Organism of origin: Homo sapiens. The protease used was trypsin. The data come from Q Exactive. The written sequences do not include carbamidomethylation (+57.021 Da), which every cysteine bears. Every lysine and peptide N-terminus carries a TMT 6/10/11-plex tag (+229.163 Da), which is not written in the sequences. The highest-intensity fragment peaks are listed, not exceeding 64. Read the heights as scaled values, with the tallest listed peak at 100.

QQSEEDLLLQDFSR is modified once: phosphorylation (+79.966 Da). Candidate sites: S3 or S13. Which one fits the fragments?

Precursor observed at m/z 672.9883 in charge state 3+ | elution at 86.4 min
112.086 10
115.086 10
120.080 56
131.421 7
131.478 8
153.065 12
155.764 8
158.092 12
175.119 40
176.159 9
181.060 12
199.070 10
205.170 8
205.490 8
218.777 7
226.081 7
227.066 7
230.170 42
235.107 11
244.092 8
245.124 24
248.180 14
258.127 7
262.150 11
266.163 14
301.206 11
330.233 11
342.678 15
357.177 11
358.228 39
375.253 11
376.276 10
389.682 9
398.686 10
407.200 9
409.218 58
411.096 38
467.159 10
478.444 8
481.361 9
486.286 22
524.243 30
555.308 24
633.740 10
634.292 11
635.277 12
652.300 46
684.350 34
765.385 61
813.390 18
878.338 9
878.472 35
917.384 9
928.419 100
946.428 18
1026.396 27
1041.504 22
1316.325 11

The site is S3: QQS(+79.97)EEDLLLQDFSR. The site that agrees with y3 at 409.218, y5 at 652.300 and y6 at 765.385 is S3 and not S13.

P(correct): 0.99
Ions assigned: {"immonium R-17": 112.086, "immonium F": 120.080, "y1-17": 158.092, "y1": 175.119, "intact tag": 230.170, "FS internal": 235.107, "QD internal": 244.092, "y2-17": 245.124, "y2": 262.150, "a1": 330.233, "LQD internal": 357.177, "b1": 358.228, "y3": 409.218, "b2": 486.286, "y4": 524.243, "b3-98": 555.308, "y5-18": 634.292, "b3-18": 635.277, "y5": 652.300, "b4-98": 684.350, "y6": 765.385, "b5-98": 813.390, "y7": 878.472, "b6-98": 928.419, "b6": 1026.396, "b7-98": 1041.504}